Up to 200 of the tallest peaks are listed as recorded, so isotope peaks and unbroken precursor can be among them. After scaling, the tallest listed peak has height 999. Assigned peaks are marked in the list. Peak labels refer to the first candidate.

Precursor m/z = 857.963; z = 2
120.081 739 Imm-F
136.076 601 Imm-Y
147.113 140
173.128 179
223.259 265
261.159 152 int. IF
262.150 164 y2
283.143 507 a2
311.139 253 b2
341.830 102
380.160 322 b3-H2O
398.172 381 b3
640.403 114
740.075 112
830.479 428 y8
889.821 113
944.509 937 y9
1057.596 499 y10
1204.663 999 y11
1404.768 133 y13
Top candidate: FYSIFLNGLAEVVSR, near certain
Molecular formula: C81H123N19O22
Theoretical neutral mass: 1713.9090 Da
Share of listed intensity explained: 86%
Bond coverage: 7 of 14
From protein: Guanylate cyclase domain-containing protein (NVIE_026330, A0A060HV52)
Protein positions: 65-79
Protein's organism: Nitrososphaera viennensis

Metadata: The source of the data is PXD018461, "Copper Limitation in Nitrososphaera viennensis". Material from Nitrososphaera viennensis EN76 was analysed. Enzyme used for proteolysis: trypsin. The instrument used was Q Exactive Plus. The peak lists were processed by MaxQuant, which moves fragments of known charge to their 1+ m/z.